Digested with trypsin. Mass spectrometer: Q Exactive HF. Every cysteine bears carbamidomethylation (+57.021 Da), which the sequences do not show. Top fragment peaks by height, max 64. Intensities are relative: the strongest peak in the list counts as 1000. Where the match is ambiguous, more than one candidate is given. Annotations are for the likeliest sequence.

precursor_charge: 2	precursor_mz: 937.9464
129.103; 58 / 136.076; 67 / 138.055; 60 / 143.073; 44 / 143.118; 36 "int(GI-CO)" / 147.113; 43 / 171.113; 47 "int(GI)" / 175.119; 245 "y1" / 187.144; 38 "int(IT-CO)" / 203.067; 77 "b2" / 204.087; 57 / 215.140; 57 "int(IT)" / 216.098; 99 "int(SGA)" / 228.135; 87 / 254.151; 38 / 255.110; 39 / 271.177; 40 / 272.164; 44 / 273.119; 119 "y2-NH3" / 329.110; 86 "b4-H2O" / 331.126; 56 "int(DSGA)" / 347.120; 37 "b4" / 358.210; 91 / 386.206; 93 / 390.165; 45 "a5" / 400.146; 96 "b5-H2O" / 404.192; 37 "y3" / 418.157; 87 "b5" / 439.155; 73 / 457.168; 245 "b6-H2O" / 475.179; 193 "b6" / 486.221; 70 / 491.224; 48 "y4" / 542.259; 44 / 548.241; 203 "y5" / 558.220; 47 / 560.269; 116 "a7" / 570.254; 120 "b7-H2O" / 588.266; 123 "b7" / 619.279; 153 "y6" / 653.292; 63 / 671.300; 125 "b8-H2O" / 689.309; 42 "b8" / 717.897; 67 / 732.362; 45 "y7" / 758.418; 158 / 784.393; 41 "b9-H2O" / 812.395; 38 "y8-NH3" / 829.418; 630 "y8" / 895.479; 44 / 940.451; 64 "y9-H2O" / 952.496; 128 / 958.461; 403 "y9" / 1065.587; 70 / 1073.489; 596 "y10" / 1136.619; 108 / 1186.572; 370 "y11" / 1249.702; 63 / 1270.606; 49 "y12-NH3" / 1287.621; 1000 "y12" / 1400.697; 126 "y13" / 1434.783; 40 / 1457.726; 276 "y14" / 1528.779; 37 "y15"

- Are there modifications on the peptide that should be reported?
  None.

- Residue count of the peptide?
  19 residues long.

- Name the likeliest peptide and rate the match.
  SDSGAGITIDEPLAGSNDR
Confidence: very strong, 99%
Alternative assignments: -

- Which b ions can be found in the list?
  b2, b4, b5, b6, b7 and b8.